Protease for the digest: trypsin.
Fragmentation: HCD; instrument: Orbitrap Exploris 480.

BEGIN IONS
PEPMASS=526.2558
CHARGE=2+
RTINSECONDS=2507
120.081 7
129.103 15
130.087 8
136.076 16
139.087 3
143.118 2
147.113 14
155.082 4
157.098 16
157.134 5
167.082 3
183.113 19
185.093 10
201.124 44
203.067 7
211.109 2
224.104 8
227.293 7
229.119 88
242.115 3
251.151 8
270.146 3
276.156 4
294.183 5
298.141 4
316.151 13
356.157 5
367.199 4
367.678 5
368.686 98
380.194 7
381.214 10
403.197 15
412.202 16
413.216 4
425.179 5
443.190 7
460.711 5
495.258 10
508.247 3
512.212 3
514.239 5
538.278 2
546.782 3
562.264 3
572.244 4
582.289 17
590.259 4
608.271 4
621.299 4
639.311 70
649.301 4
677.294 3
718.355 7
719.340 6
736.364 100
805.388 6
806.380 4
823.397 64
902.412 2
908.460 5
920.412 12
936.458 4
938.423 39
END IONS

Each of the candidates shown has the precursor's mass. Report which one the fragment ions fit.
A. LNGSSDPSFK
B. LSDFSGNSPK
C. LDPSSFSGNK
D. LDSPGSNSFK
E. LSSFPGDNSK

The answer is D. Matched ions (b and y): 4 for A, 6 for B, 6 for C, 13 for D and 3 for E.

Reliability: almost certain, 99%
Peak annotations:
147.113 y1
294.183 y2
381.214 y3
495.258 y4
582.289 y5
639.311 y6
736.364 y7
368.686 y7²⁺
823.397 y8
412.202 y8²⁺
938.423 y9
229.119 b2
316.151 b3
129.103 y1-H2O
130.087 y1-NH3
621.299 y6-H2O
718.355 y7-H2O
719.340 y7-NH3
805.388 y8-H2O
403.197 y8-H2O²⁺
920.412 y9-H2O
460.711 y9-H2O²⁺
211.109 b2-H2O
298.141 b3-H2O
201.124 a2
155.082 internal-PG
157.098 internal-SP-CO
167.082 internal-SP-H2O
185.093 internal-SP
203.067 internal-DS
224.104 internal-SPG-H2O
242.115 internal-SPG
356.157 internal-PGSN
443.190 internal-PGSNS
590.259 internal-PGSNSF
120.081 F immonium